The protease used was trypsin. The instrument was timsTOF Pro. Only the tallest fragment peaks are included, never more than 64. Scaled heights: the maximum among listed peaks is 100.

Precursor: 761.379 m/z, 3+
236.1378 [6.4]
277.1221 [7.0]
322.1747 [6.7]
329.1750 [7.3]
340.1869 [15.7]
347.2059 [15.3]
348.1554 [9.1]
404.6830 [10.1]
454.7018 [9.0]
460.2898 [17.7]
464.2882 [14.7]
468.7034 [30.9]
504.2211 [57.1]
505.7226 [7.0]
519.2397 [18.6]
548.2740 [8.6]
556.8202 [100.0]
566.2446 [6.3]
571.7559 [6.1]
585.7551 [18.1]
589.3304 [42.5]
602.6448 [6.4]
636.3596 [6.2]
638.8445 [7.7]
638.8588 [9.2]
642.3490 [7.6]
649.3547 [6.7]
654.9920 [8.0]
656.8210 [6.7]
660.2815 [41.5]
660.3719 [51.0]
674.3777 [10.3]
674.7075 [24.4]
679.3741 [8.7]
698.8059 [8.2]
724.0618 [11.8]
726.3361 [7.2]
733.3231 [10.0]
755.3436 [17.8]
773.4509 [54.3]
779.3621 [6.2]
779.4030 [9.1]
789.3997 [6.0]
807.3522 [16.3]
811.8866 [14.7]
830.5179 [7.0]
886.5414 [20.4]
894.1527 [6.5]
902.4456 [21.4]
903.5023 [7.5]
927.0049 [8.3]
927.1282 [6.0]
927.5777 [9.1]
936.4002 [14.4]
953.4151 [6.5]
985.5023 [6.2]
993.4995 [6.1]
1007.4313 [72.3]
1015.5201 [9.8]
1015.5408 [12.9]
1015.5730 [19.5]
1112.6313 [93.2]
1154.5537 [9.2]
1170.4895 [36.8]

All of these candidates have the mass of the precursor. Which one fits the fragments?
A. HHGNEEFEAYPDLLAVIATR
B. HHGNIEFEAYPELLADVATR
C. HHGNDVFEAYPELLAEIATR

C
Number of matched b and y ions: 2 for A, 1 for B and 20 for C.

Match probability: 0.99
Ions assigned: y10 2+ (556.8202), y10 (1112.6313), b9 (1007.4313), b9 2+ (504.2211), y7 (773.4509), y6 (660.3719), y5 (589.3304), b6 (660.2815), b10 (1170.4895), b8 2+ (468.7034), y8 (886.5414), y9 (1015.5730), b10 2+ (585.7551), b13 2+ (755.3436), y4 (460.2898), b7 (807.3522), int(PEL) (340.1869), y3 (347.2059), b14 2+ (811.8866), b8 (936.4002), int(FEA) (348.1554), b12 2+ (698.8059), y6-H2O (642.3490), y6-NH3 2+ (322.1747), a7 (779.3621)